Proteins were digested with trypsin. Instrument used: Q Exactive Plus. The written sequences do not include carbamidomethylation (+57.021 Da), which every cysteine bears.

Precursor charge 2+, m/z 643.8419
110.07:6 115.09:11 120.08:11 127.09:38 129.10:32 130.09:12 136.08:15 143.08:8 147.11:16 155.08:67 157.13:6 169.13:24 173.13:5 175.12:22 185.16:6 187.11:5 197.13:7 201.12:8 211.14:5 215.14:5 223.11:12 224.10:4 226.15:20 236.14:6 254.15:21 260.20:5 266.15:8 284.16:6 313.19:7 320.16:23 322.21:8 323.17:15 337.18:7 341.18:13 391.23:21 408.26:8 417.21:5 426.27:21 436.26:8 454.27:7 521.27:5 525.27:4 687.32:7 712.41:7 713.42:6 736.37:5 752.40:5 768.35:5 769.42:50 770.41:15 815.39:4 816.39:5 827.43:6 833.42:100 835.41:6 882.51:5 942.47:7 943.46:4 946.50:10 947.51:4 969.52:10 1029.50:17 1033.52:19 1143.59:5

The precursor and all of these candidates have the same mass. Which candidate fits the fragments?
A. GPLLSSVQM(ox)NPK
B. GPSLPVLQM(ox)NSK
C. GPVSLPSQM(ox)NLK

Candidate C: GPVSLPSQM(ox)NLK.

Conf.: near certain
Labelled peaks: y1 (147.11), y2 (260.20), y4 (521.27), y6 (736.37), y7 (833.42), y7²⁺ (417.21), y8 (946.50), y9 (1033.52), b2 (155.08), b3 (254.15), b4 (341.18), b5 (454.27), y1-H2O (129.10), y1-NH3 (130.09), y7-CH4SO (769.42), y7-H2O (815.39), y7-NH3 (816.39), b3-H2O (236.14), b4-H2O (323.17), b5-H2O (436.26), a2 (127.09), a3 (226.15), a4 (313.19), a5 (426.27), internal-PV-CO (169.13), internal-SL-CO (173.13), internal-VS (187.11), internal-PV (197.13), internal-SL (201.12), internal-LP (211.14), internal-PVS-H2O (266.15), internal-PVS (284.16)